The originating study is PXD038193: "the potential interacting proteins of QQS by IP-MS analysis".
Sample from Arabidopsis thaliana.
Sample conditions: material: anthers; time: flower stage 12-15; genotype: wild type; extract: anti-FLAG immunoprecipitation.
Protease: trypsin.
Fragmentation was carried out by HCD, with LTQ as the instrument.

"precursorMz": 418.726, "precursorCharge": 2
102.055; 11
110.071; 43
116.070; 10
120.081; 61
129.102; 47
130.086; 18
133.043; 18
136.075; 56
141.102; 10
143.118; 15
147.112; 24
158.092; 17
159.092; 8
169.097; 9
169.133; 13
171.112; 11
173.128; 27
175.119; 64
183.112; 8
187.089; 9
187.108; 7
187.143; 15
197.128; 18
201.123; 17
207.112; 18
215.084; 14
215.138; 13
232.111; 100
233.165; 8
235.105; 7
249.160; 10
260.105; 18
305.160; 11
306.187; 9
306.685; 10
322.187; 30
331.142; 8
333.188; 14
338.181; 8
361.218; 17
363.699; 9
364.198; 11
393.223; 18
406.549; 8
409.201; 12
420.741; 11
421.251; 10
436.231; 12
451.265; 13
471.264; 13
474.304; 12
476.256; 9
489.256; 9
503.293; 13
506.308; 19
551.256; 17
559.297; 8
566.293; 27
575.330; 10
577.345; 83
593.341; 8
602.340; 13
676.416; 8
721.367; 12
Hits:
1. C(cam)VALAFR [highly likely]
Calculated monoisotopic mass: 835.4374 Da; Cleavages seen: 6 of 6; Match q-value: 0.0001; Precursor neutral mass: 835.437 Da; Residues the ladder does not order: none
Peak labels:
102.055; 11 (none)
110.071; 43 (none)
116.070; 10 (none)
120.081; 61 (F immonium)
129.102; 47 (none)
130.086; 18 (none)
133.043; 18 (a1)
136.075; 56 (none)
141.102; 10 (none)
143.118; 15 (none)
147.112; 24 (none)
158.092; 17 (y1-NH3)
159.092; 8 (none)
169.097; 9 (none)
169.133; 13 (none)
171.112; 11 (none)
173.128; 27 (none)
175.119; 64 (y1)
183.112; 8 (none)
187.089; 9 (none)
187.108; 7 (none)
187.143; 15 (none)
197.128; 18 (none)
201.123; 17 (none)
207.112; 18 (none)
215.084; 14 (none)
215.138; 13 (none)
232.111; 100 (a2)
233.165; 8 (none)
235.105; 7 (none)
249.160; 10 (none)
260.105; 18 (b2)
305.160; 11 (y2-NH3)
306.187; 9 (none)
306.685; 10 (none)
322.187; 30 (y2)
331.142; 8 (b3)
333.188; 14 (none)
338.181; 8 (none)
361.218; 17 (none)
363.699; 9 (none)
364.198; 11 (none)
393.223; 18 (y3)
406.549; 8 (none)
409.201; 12 (none)
420.741; 11 (none)
421.251; 10 (none)
436.231; 12 (none)
451.265; 13 (none)
471.264; 13 (none)
474.304; 12 (none)
476.256; 9 (none)
489.256; 9 (none)
503.293; 13 (none)
506.308; 19 (y4)
551.256; 17 (none)
559.297; 8 (none)
566.293; 27 (none)
575.330; 10 (none)
577.345; 83 (y5)
593.341; 8 (none)
602.340; 13 (none)
676.416; 8 (y6)
721.367; 12 (none)